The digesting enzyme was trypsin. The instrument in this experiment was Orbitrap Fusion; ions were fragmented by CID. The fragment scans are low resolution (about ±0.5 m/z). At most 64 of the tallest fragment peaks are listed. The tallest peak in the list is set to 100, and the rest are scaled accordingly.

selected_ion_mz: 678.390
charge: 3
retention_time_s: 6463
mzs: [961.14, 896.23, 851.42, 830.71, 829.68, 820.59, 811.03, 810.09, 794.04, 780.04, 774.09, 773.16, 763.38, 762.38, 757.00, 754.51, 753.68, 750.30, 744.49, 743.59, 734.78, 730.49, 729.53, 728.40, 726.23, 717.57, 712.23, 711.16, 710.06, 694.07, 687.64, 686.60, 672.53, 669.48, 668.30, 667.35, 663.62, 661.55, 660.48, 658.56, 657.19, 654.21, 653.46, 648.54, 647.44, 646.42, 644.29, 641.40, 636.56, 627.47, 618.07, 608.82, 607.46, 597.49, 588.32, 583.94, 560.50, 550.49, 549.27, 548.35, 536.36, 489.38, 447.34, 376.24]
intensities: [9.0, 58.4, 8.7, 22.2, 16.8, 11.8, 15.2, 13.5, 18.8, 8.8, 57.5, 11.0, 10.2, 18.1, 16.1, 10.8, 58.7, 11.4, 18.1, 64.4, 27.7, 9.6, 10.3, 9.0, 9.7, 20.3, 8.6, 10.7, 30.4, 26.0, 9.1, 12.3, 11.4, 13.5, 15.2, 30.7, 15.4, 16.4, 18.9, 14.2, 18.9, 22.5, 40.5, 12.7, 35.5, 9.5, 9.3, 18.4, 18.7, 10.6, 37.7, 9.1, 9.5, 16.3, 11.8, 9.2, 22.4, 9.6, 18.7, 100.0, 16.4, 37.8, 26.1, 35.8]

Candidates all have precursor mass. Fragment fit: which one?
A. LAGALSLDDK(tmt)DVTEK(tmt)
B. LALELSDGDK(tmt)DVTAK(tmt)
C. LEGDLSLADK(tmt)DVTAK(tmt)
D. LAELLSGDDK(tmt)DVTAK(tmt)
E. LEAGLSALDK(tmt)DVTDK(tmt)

C fits best. The number of matched b and y ions is 6 for A, 14 for B, 18 for C, 13 for D and 3 for E.

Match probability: 99%
Labelled peaks: 376.24 = y1 | 447.34 = y2 | 548.35 = y3 | 549.27 = y3 isotope | 618.07 = y7²⁺ | 636.56 = b10²⁺ | 647.44 = y4 | 648.54 = y4 isotope | 653.46 = y8²⁺ | 694.07 = b11²⁺ | 710.06 = y9²⁺ | 728.40 = b7 | 743.59 = b12²⁺ | 753.68 = y10²⁺ | 762.38 = y5 | 763.38 = y5 isotope | 794.04 = b13²⁺ | 810.09 = y11²⁺ | 829.68 = b14²⁺ | 896.23 = y13²⁺